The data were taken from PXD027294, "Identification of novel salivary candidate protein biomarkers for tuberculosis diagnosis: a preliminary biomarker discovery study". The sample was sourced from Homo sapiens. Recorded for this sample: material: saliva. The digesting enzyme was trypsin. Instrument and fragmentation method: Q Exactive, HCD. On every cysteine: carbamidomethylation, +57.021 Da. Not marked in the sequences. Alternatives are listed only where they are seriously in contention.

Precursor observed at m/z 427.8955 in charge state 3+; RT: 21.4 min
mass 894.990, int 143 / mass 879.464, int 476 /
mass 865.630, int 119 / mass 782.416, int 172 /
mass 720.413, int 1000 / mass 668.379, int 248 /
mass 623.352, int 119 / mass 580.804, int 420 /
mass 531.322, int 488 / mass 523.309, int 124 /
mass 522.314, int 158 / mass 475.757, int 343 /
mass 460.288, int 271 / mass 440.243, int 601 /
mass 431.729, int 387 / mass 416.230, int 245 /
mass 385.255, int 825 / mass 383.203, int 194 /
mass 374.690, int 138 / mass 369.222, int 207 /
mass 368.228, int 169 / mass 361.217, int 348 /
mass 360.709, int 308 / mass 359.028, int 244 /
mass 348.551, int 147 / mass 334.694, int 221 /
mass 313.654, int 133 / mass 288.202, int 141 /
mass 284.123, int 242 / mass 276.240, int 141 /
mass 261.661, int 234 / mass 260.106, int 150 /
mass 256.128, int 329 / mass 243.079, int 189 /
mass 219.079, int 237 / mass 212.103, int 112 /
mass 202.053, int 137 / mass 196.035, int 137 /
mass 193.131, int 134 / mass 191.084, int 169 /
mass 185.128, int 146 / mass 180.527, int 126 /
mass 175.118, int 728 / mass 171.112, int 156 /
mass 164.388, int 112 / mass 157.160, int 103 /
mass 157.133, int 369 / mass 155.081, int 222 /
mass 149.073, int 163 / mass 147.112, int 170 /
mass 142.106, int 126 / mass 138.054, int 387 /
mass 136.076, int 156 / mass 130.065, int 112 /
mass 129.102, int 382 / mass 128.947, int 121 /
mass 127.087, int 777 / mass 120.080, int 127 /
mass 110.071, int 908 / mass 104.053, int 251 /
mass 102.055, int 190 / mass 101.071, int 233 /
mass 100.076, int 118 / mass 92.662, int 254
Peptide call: LAM[Oxidation]APNHAVVSR
Confidence: 99%
Matched intensity: 36% | Precursor neutral mass: 1280.665 Da | Specificity: one end was not made by the enzyme | Stretches of unproven order: L1-A2, V10-S11
Annotated peaks:
104.053,Imm-M
110.071,Imm-H
157.133,a2
175.118,y1
185.128,b2
334.694,y6++
361.217,y3
383.203,y7-NH3++
431.729,y8-NH3++
440.243,y8++
460.288,y4
475.757,y9++
531.322,y5
668.379,y6
782.416,y7
879.464,y8